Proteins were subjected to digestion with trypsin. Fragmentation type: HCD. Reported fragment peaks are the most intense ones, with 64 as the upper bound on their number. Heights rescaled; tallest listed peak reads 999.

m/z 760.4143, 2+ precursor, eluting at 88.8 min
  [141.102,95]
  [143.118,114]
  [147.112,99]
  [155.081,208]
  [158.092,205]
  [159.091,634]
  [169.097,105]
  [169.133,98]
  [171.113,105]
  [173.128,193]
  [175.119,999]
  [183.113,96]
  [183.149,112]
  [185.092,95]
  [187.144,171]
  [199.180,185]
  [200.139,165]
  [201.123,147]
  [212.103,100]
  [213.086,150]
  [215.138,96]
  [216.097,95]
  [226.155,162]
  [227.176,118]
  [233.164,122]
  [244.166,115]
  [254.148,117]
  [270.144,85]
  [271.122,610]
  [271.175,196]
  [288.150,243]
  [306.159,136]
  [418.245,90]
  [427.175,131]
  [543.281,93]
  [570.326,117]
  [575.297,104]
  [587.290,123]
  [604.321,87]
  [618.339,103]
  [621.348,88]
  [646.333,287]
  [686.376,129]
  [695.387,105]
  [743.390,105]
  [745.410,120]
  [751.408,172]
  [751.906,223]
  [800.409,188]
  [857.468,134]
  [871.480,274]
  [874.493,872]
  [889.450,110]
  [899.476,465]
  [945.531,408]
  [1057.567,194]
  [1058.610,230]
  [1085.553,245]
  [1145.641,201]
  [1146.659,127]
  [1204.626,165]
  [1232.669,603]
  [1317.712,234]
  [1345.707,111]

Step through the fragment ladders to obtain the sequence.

The precursor ion (m/z 760.4143, charge 2+) has a neutral mass of 1518.814 Da.

y series, read from the C-terminus, beginning at water plus a proton (19.018):
y1 175.119: +156.101 = R
y ion 621.348: +446.229 = a gap that this step does not resolve
y ion 874.493: +253.145 = a gap, perhaps P + R
y ion 945.531: +71.038 = A
y ion 1058.610: +113.079 = L/I
y ion 1145.641: +87.031 = S
y ion 1232.669: +87.028 = S
Subtracting the last y ion from MH+: 287.15 = a gap, perhaps M + R

Reading the b ions from the N-terminus, with a proton (1.007) as the start:
b2 288.150: +287.143 = a gap, perhaps M + R, or T + W
b ion 575.297: +287.147 = a gap, perhaps M + R
b ion 646.333: +71.036 = A
b ion 743.390: +97.057 = P
b ion 800.409: +57.019 = G
b ion 899.476: +99.067 = V
b ion 1085.553: +186.077 = W
b ion 1345.707: +260.154 = a gap, perhaps F + L/I
MH+ less water exceeds the last b ion by 156.10, corresponding to R

These steps get as far as <gap 287.143>SSLAPGVW<gap 260.154>R, leaving the gaps open. Any L could be I.

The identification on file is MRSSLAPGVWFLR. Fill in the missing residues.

- MR: calculated 287.142, observed 287.143
- FL: calculated 260.152, observed 260.154
Calculated mass 1518.813 Da; observed 1518.814 Da.

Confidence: 99%
Peak identities: 175.119 [y1]; 874.493 [y7]; 159.091 [Imm-W]; 271.122 [b2-17]; 1232.669 [y11]; 899.476 [b9]; 945.531 [y8]; 646.333 [b6]; 871.480 [a9]; 1085.553 [b10]; 288.150 [b2]; 1317.712 [a12]; 1058.610 [y9]; 751.906 [precursor-17(2+)]; 155.081 [internal PG]; 158.092 [y1-17]; 1145.641 [y10]; 271.175 [y2-17]; 1057.567 [a10]; 173.128 [internal SL-28]; 800.409 [b8]; 751.408 [precursor-18(2+)]; 201.123 [internal SL]; 857.468 [y7-17]; 686.376 [y12-17(2+)]; 254.148 [internal PGV]; 1345.707 [b12]; 169.097 [internal AP]; 743.390 [b7]; 575.297 [b5]; 618.339 [a6]; 183.113 [internal SL-18]; 141.102 [internal AP-28]; 543.281 [b10(2+)]; 418.245 [y3-17]; 621.348 [y4]; 604.321 [y4-17]